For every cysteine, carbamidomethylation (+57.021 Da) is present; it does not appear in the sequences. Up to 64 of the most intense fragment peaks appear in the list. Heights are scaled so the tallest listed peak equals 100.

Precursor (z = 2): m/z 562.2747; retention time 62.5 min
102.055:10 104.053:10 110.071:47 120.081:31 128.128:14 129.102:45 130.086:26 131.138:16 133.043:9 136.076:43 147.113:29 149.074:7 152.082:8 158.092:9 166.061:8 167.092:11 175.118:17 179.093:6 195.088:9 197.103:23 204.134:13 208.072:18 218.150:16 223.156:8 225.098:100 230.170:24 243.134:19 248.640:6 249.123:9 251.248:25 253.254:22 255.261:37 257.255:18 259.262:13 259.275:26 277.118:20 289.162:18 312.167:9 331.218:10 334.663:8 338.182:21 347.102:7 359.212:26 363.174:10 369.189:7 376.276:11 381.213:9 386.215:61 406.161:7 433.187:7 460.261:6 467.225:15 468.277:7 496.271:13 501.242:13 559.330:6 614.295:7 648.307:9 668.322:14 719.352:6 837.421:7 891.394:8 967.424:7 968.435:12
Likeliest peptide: SHIEFEYAK
Confidence in the match: secure, 99%
Precursor error: +0.2 ppm | Intensity explained: 39% | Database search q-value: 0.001 | Taxon: Mytilus galloprovincialis
Fragment annotation: 225.098 is b2; 110.071 is H immonium; 129.102 is y1-H2O; 136.076 is Y immonium; 120.081 is F immonium; 147.113 is y1; 130.086 is y1-NH3; 197.103 is a2; 338.182 is b3; 218.150 is y2; 467.225 is b4; 102.055 is E immonium; 381.213 is y3; 614.295 is b5; 406.161 is internal EFE

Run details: The analysed material came from Mytilus galloprovincialis. The sample: run type: fraction series; material: hemocytes; tmt mix: 5 control and 5 Vibrio splendidus infected pools; fraction: high pH fraction 1. Enzymatic digestion was performed using trypsin. These spectra were measured on LTQ Orbitrap Elite.